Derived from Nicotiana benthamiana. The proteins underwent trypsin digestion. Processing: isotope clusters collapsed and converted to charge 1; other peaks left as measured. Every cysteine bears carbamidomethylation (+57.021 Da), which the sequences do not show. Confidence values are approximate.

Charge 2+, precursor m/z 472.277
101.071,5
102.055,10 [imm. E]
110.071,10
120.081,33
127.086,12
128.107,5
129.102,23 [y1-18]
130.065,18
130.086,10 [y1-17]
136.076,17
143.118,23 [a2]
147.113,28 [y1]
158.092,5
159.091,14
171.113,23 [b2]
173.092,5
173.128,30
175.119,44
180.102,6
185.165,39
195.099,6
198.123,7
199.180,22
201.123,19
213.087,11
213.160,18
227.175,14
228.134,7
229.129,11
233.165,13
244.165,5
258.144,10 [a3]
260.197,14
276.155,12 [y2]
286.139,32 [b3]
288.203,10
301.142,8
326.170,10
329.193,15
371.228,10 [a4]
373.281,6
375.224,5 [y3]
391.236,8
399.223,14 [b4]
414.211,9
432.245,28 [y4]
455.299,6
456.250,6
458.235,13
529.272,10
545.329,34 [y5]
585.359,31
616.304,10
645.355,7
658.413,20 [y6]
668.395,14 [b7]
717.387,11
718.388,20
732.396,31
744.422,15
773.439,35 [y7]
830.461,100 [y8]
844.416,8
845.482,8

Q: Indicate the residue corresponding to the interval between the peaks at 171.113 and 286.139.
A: The step is 115.026; aspartate (D) has residue mass 115.027 and matches it.

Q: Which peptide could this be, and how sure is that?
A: LGDILGVEK
Assignment confidence: firm